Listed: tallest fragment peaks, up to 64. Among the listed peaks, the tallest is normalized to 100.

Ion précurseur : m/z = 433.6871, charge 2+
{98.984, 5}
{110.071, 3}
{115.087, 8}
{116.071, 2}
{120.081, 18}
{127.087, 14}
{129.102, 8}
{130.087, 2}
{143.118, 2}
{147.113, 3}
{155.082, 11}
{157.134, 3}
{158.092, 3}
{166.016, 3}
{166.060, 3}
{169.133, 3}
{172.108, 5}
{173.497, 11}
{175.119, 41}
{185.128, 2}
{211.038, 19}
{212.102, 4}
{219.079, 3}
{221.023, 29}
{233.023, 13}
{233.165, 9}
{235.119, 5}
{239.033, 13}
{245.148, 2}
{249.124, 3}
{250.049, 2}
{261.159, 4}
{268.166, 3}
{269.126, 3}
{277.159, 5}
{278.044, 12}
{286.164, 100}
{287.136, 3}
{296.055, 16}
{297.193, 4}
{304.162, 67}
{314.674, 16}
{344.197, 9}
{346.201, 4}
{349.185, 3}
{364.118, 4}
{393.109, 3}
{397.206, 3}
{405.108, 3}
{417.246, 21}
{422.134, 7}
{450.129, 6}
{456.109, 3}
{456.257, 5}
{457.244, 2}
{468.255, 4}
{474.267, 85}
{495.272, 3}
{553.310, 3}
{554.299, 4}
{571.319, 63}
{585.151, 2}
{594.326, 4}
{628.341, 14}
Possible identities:
  C[Trioxidation]SGPGLER [highly likely]
Molecular formula: C32H55N11O15S; Error: -0.4 ppm; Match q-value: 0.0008; Residues whose order the peaks leave open: C1-S2
Annotated peaks:
127.087  int GP-CO
155.082  int GP
158.092  y1-NH3
175.119  y1
211.038  a2
212.102  int GPG
221.023  b2-H2O
239.033  b2
268.166  int PGL
277.159  y5-H2O 2+
278.044  b3-H2O
286.164  y5 2+
287.136  y2-NH3
296.055  b3
304.162  y2
314.674  y6 2+
349.185  y7-H2O 2+
393.109  b4
397.206  int PGLE
417.246  y3
422.134  a5
450.129  b5
456.257  y4-H2O
457.244  y4-NH3
474.267  y4
553.310  y5-H2O
554.299  y5-NH3
571.319  y5
628.341  y6

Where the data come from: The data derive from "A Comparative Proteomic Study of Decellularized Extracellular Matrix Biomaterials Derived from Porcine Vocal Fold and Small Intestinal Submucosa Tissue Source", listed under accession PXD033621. Source organism: Sus scrofa. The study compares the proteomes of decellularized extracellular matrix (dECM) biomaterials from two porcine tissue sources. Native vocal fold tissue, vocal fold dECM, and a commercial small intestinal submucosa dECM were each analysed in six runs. Sample conditions: material: small intestinal submucosa; treatment: decellularized (commercial). The proteins were cleaved with trypsin. Recorded on Orbitrap Fusion.